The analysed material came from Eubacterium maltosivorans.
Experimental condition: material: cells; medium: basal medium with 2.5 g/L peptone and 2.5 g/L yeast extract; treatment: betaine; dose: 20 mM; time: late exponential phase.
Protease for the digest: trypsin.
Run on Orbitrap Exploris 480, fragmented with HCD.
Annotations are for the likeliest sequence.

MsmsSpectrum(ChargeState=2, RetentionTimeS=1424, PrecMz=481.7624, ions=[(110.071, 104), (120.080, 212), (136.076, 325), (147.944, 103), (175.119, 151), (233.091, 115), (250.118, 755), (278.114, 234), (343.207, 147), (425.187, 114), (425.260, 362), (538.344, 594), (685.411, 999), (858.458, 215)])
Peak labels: {"y1": 175.119, "y3": 425.260, "y4": 538.344, "y5": 685.411, "y5²⁺": 343.207, "b2": 278.114, "b3": 425.187, "a2": 250.118, "immonium H": 110.071, "immonium F": 120.080, "immonium Y": 136.076}
Candidate sequences: {"NYFIHIR": "almost certain"}
Mods: none; Molecular formula: C46H67N13O10; Calculated monoisotopic mass: 961.5134 Da; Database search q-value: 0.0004; Organism: Eubacterium maltosivorans; Neutral mass: 961.510 Da